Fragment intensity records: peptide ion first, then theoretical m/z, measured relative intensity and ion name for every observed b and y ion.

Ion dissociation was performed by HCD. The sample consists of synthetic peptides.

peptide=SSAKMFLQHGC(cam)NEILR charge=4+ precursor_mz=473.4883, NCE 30
m/z 175.071, height 13, id b2
m/z 175.119, height 32, id y1
m/z 288.203, height 100, id y2
m/z 374.203, height 5, id b4
m/z 401.287, height 56, id y3
m/z 505.244, height 9, id b5
m/z 515.761, height 2, id b9²⁺
m/z 530.330, height 8, id y4
m/z 544.271, height 10, id b10²⁺
m/z 549.282, height 5, id y13³⁺
m/z 572.961, height 4, id y14³⁺
m/z 601.971, height 5, id y15³⁺
m/z 620.317, height 6, id y10²⁺
m/z 624.287, height 14, id b11²⁺
m/z 652.312, height 10, id b6
m/z 681.308, height 30, id b12²⁺
m/z 693.851, height 10, id y11²⁺
m/z 745.829, height 15, id b13²⁺
m/z 759.371, height 17, id y12²⁺
m/z 765.396, height 4, id b7
m/z 861.425, height 10, id y7
m/z 893.455, height 4, id b8
m/z 998.484, height 4, id y8
m/z 1030.514, height 2, id b9

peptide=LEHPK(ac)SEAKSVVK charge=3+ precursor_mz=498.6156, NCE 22
m/z 147.113, height 12, id y1
m/z 243.134, height 22, id b2
m/z 246.181, height 1, id y2
m/z 316.211, height 24, id y6²⁺
m/z 380.193, height 29, id b3
m/z 432.282, height 4, id y4
m/z 557.827, height 94, id y10²⁺
m/z 624.833, height 6, id b11²⁺
m/z 626.356, height 100, id y11²⁺
m/z 631.414, height 2, id y6
m/z 647.351, height 2, id b5
m/z 674.367, height 25, id b12²⁺
m/z 690.878, height 9, id y12²⁺
m/z 847.488, height 1, id y8
m/z 863.426, height 10, id b7
m/z 934.463, height 2, id b8

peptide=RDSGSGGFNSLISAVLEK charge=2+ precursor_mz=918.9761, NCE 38
m/z 147.113, height 49, id y1
m/z 272.135, height 11, id b2
m/z 276.155, height 48, id y2
m/z 359.167, height 2, id b3
m/z 389.239, height 57, id y3
m/z 416.189, height 2, id b4
m/z 439.691, height 16, id b9²⁺
m/z 483.207, height 100, id b10²⁺
m/z 488.308, height 20, id y4
m/z 503.221, height 5, id b5
m/z 539.749, height 23, id b11²⁺
m/z 559.345, height 7, id y5
m/z 560.242, height 11, id b6
m/z 596.291, height 16, id b12²⁺
m/z 617.264, height 21, id b7
m/z 639.807, height 16, id b13²⁺
m/z 646.377, height 21, id y6
m/z 675.326, height 3, id b14²⁺
m/z 764.332, height 28, id b8
m/z 878.375, height 28, id b9
m/z 965.407, height 94, id b10
m/z 1078.491, height 98, id b11
m/z 1191.575, height 21, id b12
m/z 1278.607, height 12, id b13
m/z 1349.644, height 29, id b14
m/z 1448.713, height 21, id b15
m/z 1561.797, height 6, id b16
m/z 1690.839, height 2, id b17

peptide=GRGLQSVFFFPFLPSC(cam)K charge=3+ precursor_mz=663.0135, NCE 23
m/z 147.113, height 3, id y1
m/z 349.701, height 3, id b7²⁺
m/z 423.235, height 8, id b8²⁺
m/z 424.720, height 53, id y7²⁺
m/z 491.228, height 27, id y4
m/z 496.769, height 13, id b9²⁺
m/z 498.255, height 15, id y8²⁺
m/z 512.294, height 3, id b5
m/z 570.303, height 10, id b10²⁺
m/z 571.789, height 2, id y9²⁺
m/z 599.326, height 3, id b6
m/z 604.312, height 7, id y5
m/z 618.830, height 3, id b11²⁺
m/z 645.323, height 3, id y10²⁺
m/z 692.364, height 3, id b12²⁺
m/z 698.394, height 15, id b7
m/z 748.906, height 3, id b13²⁺
m/z 751.381, height 10, id y6
m/z 845.463, height 22, id b8
m/z 848.433, height 100, id y7
m/z 992.531, height 33, id b9
m/z 995.502, height 17, id y8
m/z 1139.600, height 23, id b10
m/z 1142.570, height 8, id y9
m/z 1289.639, height 7, id y10

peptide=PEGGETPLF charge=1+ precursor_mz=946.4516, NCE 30
m/z 166.086, height 5, id y1
m/z 227.103, height 67, id b2
m/z 279.170, height 16, id y2
m/z 284.124, height 40, id b3
m/z 341.146, height 45, id b4
m/z 376.223, height 95, id y3
m/z 470.188, height 79, id b5
m/z 477.271, height 36, id y4
m/z 571.236, height 100, id b6
m/z 668.289, height 19, id b7
m/z 781.373, height 25, id b8

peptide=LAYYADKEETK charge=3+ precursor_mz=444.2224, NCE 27
m/z 147.113, height 9, id y1
m/z 185.128, height 27, id b2
m/z 248.160, height 28, id y2
m/z 317.674, height 2, id y5²⁺
m/z 348.192, height 2, id b3
m/z 375.187, height 2, id y6²⁺
m/z 377.203, height 4, id y3
m/z 410.706, height 13, id y7²⁺
m/z 492.238, height 57, id y8²⁺
m/z 506.246, height 7, id y4
m/z 573.769, height 95, id y9²⁺
m/z 609.288, height 100, id y10²⁺
m/z 634.341, height 12, id y5
m/z 749.368, height 16, id y6
m/z 820.405, height 46, id y7
m/z 983.468, height 24, id y8

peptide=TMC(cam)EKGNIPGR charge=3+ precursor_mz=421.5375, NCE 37
m/z 165.100, height 7, id y3²⁺
m/z 175.119, height 33, id y1
m/z 232.140, height 12, id y2
m/z 233.095, height 5, id b2
m/z 329.193, height 100, id y3
m/z 371.222, height 8, id y7²⁺
m/z 393.126, height 2, id b3
m/z 435.743, height 1, id y8²⁺
m/z 442.277, height 11, id y4
m/z 515.759, height 8, id y9²⁺
m/z 556.320, height 11, id y5
m/z 613.342, height 61, id y6
m/z 741.437, height 26, id y7
m/z 821.328, height 2, id b7
m/z 870.479, height 8, id y8
m/z 1030.510, height 1, id y9

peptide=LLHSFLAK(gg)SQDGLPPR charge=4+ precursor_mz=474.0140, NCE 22
m/z 175.119, height 4, id y1
m/z 185.116, height 19, id y3²⁺
m/z 227.175, height 2, id b2
m/z 272.172, height 5, id y2
m/z 356.213, height 3, id b6²⁺
m/z 364.234, height 2, id b3
m/z 369.224, height 100, id y3
m/z 391.732, height 2, id b7²⁺
m/z 452.242, height 3, id b11³⁺
m/z 471.249, height 6, id b12³⁺
m/z 482.309, height 2, id y4
m/z 508.944, height 2, id b13³⁺
m/z 512.801, height 3, id b8²⁺
m/z 539.330, height 3, id y5
m/z 556.296, height 8, id y9²⁺
m/z 591.815, height 10, id y10²⁺
m/z 593.988, height 2, id y15³⁺
m/z 598.335, height 7, id b5
m/z 620.346, height 2, id b10²⁺
m/z 648.357, height 1, id y11²⁺
m/z 654.357, height 5, id y6
m/z 677.859, height 4, id b11²⁺
m/z 706.370, height 37, id b12²⁺
m/z 711.419, height 8, id b6
m/z 762.912, height 6, id b13²⁺
m/z 782.456, height 7, id b7
m/z 869.448, height 1, id y8

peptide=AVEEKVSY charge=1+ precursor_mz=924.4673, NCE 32
m/z 171.113, height 37, id b2
m/z 269.113, height 3, id y2
m/z 300.155, height 40, id b3
m/z 429.198, height 50, id b4
m/z 496.277, height 21, id y4
m/z 557.293, height 27, id b5
m/z 625.319, height 7, id y5
m/z 656.361, height 100, id b6
m/z 743.393, height 20, id b7
m/z 754.362, height 5, id y6